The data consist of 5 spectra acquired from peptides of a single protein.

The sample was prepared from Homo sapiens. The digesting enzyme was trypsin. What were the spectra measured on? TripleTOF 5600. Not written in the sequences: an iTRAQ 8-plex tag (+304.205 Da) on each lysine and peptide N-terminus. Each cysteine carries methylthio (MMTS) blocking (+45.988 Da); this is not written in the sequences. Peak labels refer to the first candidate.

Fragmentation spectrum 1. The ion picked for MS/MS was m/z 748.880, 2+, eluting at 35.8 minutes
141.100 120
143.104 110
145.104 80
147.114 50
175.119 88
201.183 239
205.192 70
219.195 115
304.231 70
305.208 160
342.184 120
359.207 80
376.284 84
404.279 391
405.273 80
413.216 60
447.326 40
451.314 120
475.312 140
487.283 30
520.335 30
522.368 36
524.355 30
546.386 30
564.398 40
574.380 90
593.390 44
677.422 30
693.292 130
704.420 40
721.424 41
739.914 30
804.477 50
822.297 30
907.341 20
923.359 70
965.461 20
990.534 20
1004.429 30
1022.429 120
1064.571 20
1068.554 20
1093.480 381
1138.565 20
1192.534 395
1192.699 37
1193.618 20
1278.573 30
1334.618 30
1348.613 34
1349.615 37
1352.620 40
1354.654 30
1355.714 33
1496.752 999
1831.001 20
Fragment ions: 175.12: y1 | 359.21: y3 | 693.29: y6 | 923.36: y8 | 1022.43: y9 | 1093.48: y10 | 404.28: b1 | 475.31: b2 | 574.38: b3 | 804.48: b5 | 1138.57: b8 | 1004.43: y9-H2O | 376.28: a1 | 447.33: a2 | 546.39: a3 | 1496.75: parent
Hits:
- VAVTEGCQPSR (near certain)

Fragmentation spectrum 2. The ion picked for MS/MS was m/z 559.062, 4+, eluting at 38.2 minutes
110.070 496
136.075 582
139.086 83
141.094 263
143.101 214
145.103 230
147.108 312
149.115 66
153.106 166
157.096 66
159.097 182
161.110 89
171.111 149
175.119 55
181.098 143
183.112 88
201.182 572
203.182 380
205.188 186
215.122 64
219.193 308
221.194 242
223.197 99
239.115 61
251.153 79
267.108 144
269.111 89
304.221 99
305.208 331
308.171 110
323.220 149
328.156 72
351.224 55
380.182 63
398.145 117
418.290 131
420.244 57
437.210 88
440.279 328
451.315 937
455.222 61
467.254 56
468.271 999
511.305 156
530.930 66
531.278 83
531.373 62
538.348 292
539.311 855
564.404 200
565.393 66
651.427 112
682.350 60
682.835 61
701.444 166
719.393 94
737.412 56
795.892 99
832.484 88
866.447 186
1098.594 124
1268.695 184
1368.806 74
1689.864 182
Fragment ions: 451.32: y1 | 564.40: y2 | 701.44: y3 | 832.48: y4 | 1098.59: y6 | 1268.70: y8 | 468.27: b1 | 539.31: b2 | 737.41: b4 | 866.45: b5 | 719.39: b4-H2O | 440.28: a1 | 511.31: a2 | 157.10: int(VG) | 171.11: int(GL) | 267.11: int(HE) | 308.17: int(GLH) | 398.15: int(HEM) | 437.21: int(GLHE) | 110.07: imm. H | 136.08: imm. Y | 305.21: cleaved tag
Hits:
- YAPTEVGLHEMHIK (near certain)

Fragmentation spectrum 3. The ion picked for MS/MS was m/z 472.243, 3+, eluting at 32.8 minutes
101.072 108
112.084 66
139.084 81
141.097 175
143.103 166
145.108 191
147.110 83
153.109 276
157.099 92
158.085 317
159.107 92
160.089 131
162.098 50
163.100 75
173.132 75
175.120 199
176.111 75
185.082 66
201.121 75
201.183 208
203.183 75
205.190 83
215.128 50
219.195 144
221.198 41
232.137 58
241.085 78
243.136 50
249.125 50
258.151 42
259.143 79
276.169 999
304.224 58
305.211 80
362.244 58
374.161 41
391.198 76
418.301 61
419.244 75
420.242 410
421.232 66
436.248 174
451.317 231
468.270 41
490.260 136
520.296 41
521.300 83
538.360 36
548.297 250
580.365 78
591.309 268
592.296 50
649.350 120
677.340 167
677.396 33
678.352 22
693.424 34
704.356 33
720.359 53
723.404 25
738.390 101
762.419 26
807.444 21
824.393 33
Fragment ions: 175.12: y1 | 276.17: y2 | 391.20: y3 | 490.26: y4 | 591.31: y5 | 738.39: y6 | 420.24: b1 | 548.30: b2 | 677.34: b3 | 258.15: y2-H2O | 259.14: y2-NH3 | 374.16: y3-NH3 | 720.36: y6-H2O | 520.30: a2 | 649.35: a3 | 249.13: int(FT) | 101.07: imm. Q | 305.21: cleaved tag
Hits:
- DQEFTVDTR (near certain)

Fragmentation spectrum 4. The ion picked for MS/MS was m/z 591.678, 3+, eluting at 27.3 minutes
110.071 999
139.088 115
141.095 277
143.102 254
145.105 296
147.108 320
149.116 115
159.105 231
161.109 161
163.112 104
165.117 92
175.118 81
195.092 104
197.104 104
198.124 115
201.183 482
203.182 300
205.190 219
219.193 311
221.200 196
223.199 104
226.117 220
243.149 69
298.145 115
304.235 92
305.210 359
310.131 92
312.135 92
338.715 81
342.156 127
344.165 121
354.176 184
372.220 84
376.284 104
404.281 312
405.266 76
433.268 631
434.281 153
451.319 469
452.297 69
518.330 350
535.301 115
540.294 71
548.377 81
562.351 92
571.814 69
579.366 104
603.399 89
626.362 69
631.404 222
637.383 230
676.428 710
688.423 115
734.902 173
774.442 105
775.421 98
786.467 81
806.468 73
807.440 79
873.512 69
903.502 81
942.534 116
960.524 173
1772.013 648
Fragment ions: 451.32: y1 | 579.37: y2 | 676.43: y3 | 338.72: y3^2+ | 571.81: y8^2+ | 404.28: b1 | 518.33: b2 | 631.40: b3 | 688.42: b4 | 873.51: b6 | 960.52: b7 | 562.35: y2-NH3 | 942.53: b7-H2O | 540.29: b8-H2O^2+ | 376.28: a1 | 110.07: imm. H | 305.21: cleaved tag
Hits:
- VNIGQGSHPQK (near certain)

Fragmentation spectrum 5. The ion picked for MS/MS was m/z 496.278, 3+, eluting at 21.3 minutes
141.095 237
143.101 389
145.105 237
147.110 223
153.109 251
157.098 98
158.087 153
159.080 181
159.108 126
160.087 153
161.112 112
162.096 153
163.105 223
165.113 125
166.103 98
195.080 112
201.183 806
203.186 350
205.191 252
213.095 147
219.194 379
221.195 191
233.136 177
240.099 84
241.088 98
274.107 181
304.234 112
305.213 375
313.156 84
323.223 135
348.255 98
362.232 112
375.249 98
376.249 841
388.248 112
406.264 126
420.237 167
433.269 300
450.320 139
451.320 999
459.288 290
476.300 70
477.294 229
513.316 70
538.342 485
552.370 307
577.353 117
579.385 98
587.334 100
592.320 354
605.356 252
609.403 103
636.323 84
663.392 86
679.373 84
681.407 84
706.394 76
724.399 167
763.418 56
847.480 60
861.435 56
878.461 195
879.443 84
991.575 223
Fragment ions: 451.32: y1 | 538.34: y2 | 376.25: b1 | 477.29: b2 | 605.36: b3 | 706.39: b4 | 763.42: b5 | 878.46: b6 | 459.29: b2-H2O | 861.44: b6-NH3 | 348.26: a1 | 577.35: a3 | 305.21: cleaved tag
Hits:
- ATQTGDASK (very likely)

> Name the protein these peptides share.
Filamin-B (FLNB, O75369).